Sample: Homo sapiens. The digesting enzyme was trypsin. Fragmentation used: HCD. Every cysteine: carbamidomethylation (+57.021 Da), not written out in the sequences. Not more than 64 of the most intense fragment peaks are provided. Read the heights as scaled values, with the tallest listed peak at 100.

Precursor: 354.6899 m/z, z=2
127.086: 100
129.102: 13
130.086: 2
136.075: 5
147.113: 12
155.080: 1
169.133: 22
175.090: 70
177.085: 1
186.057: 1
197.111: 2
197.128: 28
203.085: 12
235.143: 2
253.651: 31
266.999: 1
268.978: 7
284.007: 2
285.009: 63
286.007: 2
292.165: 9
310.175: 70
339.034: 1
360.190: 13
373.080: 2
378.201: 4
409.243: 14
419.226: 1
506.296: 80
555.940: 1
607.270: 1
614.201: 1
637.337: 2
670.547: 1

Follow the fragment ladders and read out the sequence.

Neutral mass 707.365 Da (precursor m/z 354.6899, 2+).

Beginning at water plus a proton (19.018), read the y ions from the C-terminus:
y1 147.113: +128.095 = K
y2 310.175: +163.062 = Y
y3 409.243: +99.068 = V
y4 506.296: +97.053 = P
y5 637.337: +131.041 = M
End of the y ladder to MH+: 71.04 = A

Spectrum assigned to AMPVYK (calc. 707.368 Da).

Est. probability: 99%
Explained peaks: {"147.113": "y1+", "310.175": "y2+", "409.243": "y3+", "506.296": "y4+", "253.651": "y4++", "637.337": "y5+", "203.085": "b2+", "129.102": "y1-H2O+", "130.086": "y1-NH3+", "292.165": "y2-H2O+", "175.090": "a2+", "169.133": "int. PV-CO", "197.128": "int. PV", "360.190": "int. PVY", "136.075": "imm. Y"}